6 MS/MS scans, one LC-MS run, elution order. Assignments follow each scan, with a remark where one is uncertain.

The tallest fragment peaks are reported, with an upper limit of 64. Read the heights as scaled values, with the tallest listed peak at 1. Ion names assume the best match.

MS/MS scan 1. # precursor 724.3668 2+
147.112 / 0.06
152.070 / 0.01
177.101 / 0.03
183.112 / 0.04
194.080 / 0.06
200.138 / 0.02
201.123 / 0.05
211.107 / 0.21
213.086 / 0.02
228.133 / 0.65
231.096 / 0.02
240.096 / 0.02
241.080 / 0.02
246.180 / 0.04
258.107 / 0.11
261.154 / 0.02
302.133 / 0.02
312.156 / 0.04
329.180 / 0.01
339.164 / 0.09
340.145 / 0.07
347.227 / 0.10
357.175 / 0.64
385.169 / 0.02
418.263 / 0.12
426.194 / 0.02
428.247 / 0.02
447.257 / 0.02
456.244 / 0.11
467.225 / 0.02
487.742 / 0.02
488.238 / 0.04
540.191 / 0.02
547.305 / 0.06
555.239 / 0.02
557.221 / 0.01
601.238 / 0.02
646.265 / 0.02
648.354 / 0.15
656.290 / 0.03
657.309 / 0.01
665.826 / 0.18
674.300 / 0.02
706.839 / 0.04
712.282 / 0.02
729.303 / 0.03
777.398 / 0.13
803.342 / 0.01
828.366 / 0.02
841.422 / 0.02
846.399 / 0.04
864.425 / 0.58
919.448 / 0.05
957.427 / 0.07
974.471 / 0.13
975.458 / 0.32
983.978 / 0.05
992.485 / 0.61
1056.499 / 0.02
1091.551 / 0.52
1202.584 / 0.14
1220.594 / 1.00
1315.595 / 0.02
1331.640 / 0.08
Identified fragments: 147.112 y1, 183.112 int TV-H2O, 200.138 a2, 201.123 int TV, 211.107 b2-NH3, 213.086 int ET-H2O, 228.133 b2, 231.096 int ET, 240.096 int QE-H2O, 246.180 y2, 258.107 int QE, 302.133 int TEA, 329.180 a3, 339.164 b3-H2O, 340.145 b3-NH3, 347.227 y3, 357.175 b3, 418.263 y4, 428.247 a4, 456.244 b4, 487.742 y9-H2O++, 547.305 y5, 648.354 y6, 665.826 y12-H2O++, 777.398 y7, 864.425 y8, 974.471 y9-H2O, 975.458 y9-NH3, 992.485 y9, 1091.551 y10, 1202.584 y11-H2O, 1220.594 y11
Putative IDs:
1. VQEVQSETEATVK | 0.99

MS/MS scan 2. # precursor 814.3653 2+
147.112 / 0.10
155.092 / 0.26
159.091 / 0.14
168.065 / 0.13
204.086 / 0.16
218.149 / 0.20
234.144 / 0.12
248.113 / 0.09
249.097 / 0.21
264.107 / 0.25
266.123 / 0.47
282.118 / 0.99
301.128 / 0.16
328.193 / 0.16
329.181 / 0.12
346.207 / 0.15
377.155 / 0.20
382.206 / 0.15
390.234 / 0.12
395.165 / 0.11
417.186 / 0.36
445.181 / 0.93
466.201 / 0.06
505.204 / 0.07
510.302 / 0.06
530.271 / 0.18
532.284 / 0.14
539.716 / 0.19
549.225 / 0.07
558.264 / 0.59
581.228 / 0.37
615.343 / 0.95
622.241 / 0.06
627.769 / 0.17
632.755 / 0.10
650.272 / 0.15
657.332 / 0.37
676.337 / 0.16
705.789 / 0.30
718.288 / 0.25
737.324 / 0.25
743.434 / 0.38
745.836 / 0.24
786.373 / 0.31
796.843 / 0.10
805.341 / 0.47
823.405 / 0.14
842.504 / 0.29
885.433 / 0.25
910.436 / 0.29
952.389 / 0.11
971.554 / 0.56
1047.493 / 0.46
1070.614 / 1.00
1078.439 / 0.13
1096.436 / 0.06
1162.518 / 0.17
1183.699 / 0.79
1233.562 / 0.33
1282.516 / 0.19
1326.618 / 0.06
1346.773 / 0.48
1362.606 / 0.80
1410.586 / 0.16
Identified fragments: 147.112 y1, 159.091 immonium W, 218.149 y2, 248.113 b2-H2O, 249.097 b2-NH3, 266.123 b2, 328.193 y3-H2O, 329.181 y3-NH3, 346.207 y3, 377.155 b3-H2O, 395.165 b3, 466.201 b4, 505.204 b9++, 532.284 y4, 539.716 b10-H2O++, 581.228 b5, 632.755 b11-H2O++, 676.337 y6, 705.789 b12++, 718.288 b6, 737.324 y13-NH3++, 745.836 y13++, 823.405 y7, 910.436 y8, 952.389 b8, 1047.493 y9, 1096.436 b10, 1162.518 y10, 1233.562 y11, 1282.516 b11, 1362.606 y12, 1410.586 b12
Putative IDs:
1. HQEADHSFGSWQAK | 0.99

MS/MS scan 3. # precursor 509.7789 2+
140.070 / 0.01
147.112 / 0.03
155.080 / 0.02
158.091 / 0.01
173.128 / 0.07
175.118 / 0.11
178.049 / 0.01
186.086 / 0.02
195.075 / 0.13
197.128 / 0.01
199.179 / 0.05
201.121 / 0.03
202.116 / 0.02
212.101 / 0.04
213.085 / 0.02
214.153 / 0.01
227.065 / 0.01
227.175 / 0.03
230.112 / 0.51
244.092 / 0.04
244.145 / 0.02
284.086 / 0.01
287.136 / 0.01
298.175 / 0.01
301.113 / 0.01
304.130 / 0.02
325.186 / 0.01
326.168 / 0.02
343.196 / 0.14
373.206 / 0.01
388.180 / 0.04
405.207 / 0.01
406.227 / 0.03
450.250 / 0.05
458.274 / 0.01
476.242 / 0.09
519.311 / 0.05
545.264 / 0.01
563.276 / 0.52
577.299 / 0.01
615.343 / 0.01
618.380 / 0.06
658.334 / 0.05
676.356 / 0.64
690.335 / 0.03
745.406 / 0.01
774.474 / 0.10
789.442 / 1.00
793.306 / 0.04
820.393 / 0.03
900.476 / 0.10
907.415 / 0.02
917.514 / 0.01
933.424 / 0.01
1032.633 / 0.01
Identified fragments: 158.091 y1-NH3, 173.128 int LS-CO, 175.118 y1, 199.179 int LL-CO, 201.121 int LS, 202.116 a2, 212.101 b2-H2O, 213.085 b2-NH3, 227.175 int LL, 230.112 b2, 287.136 y2-NH3, 325.186 b3-H2O, 326.168 b3-NH3, 343.196 b3, 373.206 int LSAT, 388.180 y3-NH3, 405.207 y3, 450.250 y8-H2O++, 476.242 y4, 545.264 y5-H2O, 563.276 y5, 676.356 y6, 789.442 y7, 900.476 y8-NH3
Putative IDs:
1. TQLLSATER | 0.99

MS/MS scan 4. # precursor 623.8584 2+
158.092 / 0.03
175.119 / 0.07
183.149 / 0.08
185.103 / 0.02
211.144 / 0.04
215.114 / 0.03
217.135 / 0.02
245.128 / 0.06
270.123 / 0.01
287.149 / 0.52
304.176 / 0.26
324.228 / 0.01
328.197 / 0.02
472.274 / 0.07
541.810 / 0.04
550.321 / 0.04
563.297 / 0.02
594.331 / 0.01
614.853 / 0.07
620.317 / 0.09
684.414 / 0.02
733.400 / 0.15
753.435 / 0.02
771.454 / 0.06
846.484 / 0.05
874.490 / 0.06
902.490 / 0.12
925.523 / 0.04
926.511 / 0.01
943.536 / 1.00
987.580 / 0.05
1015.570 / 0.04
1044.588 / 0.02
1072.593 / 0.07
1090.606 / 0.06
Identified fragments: 158.092 y1-NH3, 175.119 y1, 183.149 int PI-CO, 211.144 int PI, 215.114 y2-NH3, 287.149 b2-NH3, 304.176 b2, 324.228 int PIL, 328.197 y3-NH3, 472.274 y9++, 541.810 y10-NH3++, 550.321 y10++, 563.297 y5, 614.853 precursor-H2O++, 620.317 y6, 684.414 b6, 733.400 y7, 753.435 b7-H2O, 771.454 b7, 846.484 y8, 874.490 a8, 902.490 b8, 925.523 y9-H2O, 926.511 y9-NH3, 943.536 y9, 987.580 a9, 1015.570 b9, 1072.593 b10
Putative IDs:
1. FRPILGSMLGR | 0.99

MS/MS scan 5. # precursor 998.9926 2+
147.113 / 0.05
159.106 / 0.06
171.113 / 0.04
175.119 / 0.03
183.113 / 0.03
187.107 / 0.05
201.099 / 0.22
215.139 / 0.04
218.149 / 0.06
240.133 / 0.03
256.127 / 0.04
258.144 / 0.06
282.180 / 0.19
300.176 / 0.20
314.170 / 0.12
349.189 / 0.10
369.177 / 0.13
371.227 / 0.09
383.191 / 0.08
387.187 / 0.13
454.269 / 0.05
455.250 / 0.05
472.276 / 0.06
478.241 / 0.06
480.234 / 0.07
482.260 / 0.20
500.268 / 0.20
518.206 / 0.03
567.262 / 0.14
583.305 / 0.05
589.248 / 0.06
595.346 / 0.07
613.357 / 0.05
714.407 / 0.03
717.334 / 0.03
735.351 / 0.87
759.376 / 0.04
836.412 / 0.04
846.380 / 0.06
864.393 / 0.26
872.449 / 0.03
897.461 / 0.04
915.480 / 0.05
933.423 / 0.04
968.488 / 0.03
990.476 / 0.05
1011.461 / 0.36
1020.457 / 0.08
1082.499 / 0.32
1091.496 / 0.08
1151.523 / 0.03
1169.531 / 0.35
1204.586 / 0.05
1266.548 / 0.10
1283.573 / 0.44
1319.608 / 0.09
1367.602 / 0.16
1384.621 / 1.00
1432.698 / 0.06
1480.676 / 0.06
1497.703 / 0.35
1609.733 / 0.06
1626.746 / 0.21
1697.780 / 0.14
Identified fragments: 147.113 y1, 171.113 int VA, 183.113 b2-H2O, 187.107 int SV, 215.139 int IT, 218.149 y2, 240.133 int SVA-H2O, 256.127 int PAS, 258.144 int SVA, 282.180 b3-H2O, 314.170 int AEI, 349.189 y3, 371.227 b4, 387.187 int SVAE, 472.276 a5, 480.234 y4, 482.260 b5-H2O, 500.268 b5, 518.206 int PASMM, 567.262 y5, 589.248 int PASMMA, 595.346 b6-H2O, 613.357 b6, 714.407 b7, 717.334 y7-H2O, 735.351 y7, 846.380 y8-H2O, 864.393 y8, 897.461 b9-H2O, 915.480 b9, 990.476 precursor-NH3++, 1011.461 y9, 1082.499 y10, 1151.523 y11-H2O, 1169.531 y11, 1266.548 y12-NH3, 1283.573 y12, 1367.602 y13-NH3, 1384.621 y13, 1480.676 y14-NH3, 1497.703 y14, 1609.733 y15-NH3, 1626.746 y15, 1697.780 y16
Putative IDs:
1. LSVAEITNSAFEPASMMAK | 0.99

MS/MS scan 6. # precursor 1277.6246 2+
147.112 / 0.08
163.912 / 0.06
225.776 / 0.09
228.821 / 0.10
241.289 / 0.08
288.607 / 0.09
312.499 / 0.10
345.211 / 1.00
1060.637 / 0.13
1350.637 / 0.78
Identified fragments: 147.112 y1, 345.211 y3, 1350.637 y13
Putative IDs:
1. MLDGLAATDTTISDQTDSTATVPTK as its M+1 isotope | 0.60

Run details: The origin of the sample is Arabidopsis thaliana. The study maps the protein interaction landscape of the plant SnRK1 kinase complex in Arabidopsis. This part holds affinity purification–mass spectrometry runs of GSrhino-tagged SnRK1 subunits and interactors, expressed in cell cultures or seedlings, with some experiments using DSP cross-linking or digitonin. The enzyme used for digestion was trypsin.